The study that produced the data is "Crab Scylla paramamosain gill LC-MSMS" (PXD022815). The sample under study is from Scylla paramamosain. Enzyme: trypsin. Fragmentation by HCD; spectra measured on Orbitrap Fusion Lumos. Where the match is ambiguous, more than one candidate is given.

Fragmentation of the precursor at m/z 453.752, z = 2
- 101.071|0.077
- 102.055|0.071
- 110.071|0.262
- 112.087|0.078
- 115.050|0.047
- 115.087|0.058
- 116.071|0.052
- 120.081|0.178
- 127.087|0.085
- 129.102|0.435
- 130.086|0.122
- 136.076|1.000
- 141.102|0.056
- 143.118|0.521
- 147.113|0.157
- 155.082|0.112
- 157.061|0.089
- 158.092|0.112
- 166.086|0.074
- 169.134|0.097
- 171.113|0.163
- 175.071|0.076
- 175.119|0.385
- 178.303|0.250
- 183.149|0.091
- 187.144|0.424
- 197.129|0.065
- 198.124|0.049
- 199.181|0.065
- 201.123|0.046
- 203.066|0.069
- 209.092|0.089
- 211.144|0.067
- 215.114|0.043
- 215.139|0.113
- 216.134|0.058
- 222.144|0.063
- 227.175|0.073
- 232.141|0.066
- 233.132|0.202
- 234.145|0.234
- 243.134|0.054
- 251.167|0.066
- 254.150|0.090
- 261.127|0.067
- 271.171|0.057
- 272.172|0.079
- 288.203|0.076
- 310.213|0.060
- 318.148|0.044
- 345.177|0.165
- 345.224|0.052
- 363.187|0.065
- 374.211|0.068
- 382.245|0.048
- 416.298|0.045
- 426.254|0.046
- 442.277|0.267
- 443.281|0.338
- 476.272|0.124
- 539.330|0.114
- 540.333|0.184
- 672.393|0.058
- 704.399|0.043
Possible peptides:
- AVM(ox)ILESK [secure, 99%]
Molecular formula: C39H71N9O13S
Matched intensity: 27%
Protein match: Uncharacterized protein (O3P69_005543, A0AAW0UAX8)
Residues: 62-69
Observed mass: 905.489 Da
Matched peaks: 143.118 a2+, 129.102 y1-H2O+, 234.145 y2+, 345.177 y3-H2O+, 171.113 b2+, 147.113 y1+, 476.272 y4+, 130.086 y1-NH3+, 254.150 b3-CH4SO+, 102.055 E immonium, 363.187 y3+, 672.393 y6-CH4SO+, 216.134 y2-H2O+, 318.148 b3+